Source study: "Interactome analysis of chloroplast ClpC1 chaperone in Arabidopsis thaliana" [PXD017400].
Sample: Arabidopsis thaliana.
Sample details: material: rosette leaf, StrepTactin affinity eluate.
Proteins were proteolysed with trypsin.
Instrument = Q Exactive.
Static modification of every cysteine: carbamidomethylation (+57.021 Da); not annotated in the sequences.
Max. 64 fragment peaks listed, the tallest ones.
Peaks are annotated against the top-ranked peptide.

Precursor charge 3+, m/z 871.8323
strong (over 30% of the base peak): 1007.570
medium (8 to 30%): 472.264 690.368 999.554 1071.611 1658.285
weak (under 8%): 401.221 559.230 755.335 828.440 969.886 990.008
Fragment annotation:
  1007.570 y(18)++
  1071.611 y(19)++
  401.221 b(4)
  472.264 b(5)
Potential peptides:
1. GMVLAKPGSITPHTKFEAIIYVLK | 0.60
Measured neutral mass: 2612.475 Da